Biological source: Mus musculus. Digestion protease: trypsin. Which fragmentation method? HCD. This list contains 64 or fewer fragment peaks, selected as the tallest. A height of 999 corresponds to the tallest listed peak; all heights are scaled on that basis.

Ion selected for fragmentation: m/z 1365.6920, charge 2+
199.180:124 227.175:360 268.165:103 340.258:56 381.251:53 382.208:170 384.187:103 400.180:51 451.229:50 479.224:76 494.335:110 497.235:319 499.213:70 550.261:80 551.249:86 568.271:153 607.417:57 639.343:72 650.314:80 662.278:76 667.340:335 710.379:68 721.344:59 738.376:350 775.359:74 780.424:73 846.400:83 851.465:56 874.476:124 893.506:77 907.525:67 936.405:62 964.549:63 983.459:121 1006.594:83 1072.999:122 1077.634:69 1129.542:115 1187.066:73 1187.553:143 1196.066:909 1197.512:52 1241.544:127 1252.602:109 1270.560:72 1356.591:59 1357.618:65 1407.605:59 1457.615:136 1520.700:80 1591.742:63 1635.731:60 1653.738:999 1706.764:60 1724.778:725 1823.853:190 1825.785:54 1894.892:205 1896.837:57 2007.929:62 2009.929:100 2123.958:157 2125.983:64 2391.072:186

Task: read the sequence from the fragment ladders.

The precursor at m/z 1365.6920, charge 2+, has a neutral mass of 2729.369 Da.

The y-ion series, read from the C-terminus, with a start of 19.018 (water plus a proton):
y? 384.187: +365.169 = a gap of unknown composition
y? 499.213: +115.026 = D
y? 662.278: +163.065 = Y
y? 775.359: +113.081 = L/I
y? 846.400: +71.041 = A
y? 983.459: +137.059 = H
y? 1241.544: +258.085 = a mass that would fit E + E
y? 1457.615: +216.071 = a gap consistent with D + T, or E + S
y? 1653.738: +196.123 = a gap consistent with P + V
y? 1724.778: +71.040 = A
y? 1823.853: +99.075 = V
y? 1894.892: +71.039 = A
y? 2009.929: +115.037 = D
y? 2123.958: +114.029 = N
Beyond the last y ion, up to the whole peptide (MH+): 606.42 = a gap of unknown composition

b series from the N-terminal end, starting value H+ (1.007):
b2 227.175: +226.168 = a mass that would fit L/I + L/I
b3 340.258: +113.083 = L/I
b5 494.335: +154.077 = a gap consistent with G + P
b6 607.417: +113.082 = L/I
b? 907.525: +300.108 = a gap consistent with H + Y, or N + W
b? 1006.594: +99.069 = V
b? 1077.634: +71.040 = A

Combined: (226.168 Da)L(154.077 Da)LNDAVA(196.123 Da)(216.071 Da)(258.085 Da)HALYD(365.169 Da). These steps give only the mass of each gap. L stands for leucine or isoleucine, which have the same mass.

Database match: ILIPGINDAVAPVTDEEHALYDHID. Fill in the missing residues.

226.168 = IL (calculated 226.168)
154.077 = PG (calculated 154.074)
196.123 = PV (calculated 196.121)
216.071 = TD (calculated 216.075)
258.085 = EE (calculated 258.085)
365.169 = HID (calculated 365.170)
The peptide's calculated mass is 2729.355 Da.

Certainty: 90%
Matched peaks: 199.18 = a2+ | 227.18 = b2+ | 268.17 = internal IPG | 340.26 = b3+ | 381.25 = internal LIPG | 382.21 = internal PGIN | 384.19 = y3+ | 400.18 = internal GIND | 451.23 = internal EHAL | 494.34 = b5+ | 497.24 = internal PGIND | 499.21 = y4+ | 568.27 = internal PGINDA | 607.42 = b6+ | 662.28 = y5+ | 775.36 = y6+ | 846.40 = y7+ | 907.53 = b9+ | 983.46 = y8+ | 1006.59 = b10+ | 1077.63 = b11+ | 1187.07 = y22-H2O++ | 1187.55 = y22-NH3++ | 1196.07 = y22++ | 1241.54 = y10+ | 1252.60 = y23++ | 1457.62 = y12+ | 1635.73 = y14-H2O+ | 1653.74 = y14+ | 1706.76 = y15-H2O+ | 1724.78 = y15+ | 1823.85 = y16+ | 1894.89 = y17+ | 2009.93 = y18+ | 2123.96 = y19+